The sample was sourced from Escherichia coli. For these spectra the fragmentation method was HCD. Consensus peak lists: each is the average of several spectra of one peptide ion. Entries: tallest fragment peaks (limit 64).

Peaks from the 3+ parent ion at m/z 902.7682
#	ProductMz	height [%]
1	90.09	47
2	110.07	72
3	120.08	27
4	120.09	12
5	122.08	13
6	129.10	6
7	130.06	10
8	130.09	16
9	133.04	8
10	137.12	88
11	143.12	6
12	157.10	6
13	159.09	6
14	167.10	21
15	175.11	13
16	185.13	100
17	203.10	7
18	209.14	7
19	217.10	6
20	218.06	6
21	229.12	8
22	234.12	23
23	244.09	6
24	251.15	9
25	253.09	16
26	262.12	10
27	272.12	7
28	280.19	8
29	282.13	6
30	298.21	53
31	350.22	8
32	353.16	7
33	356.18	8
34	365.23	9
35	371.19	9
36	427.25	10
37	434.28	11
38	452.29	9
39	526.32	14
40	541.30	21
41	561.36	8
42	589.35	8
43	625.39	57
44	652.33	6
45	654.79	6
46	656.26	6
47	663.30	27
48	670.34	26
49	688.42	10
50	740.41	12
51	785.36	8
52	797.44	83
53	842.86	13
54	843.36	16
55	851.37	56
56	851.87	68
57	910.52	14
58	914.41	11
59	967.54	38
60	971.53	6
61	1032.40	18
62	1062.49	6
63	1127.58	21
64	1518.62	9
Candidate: no peptide assigned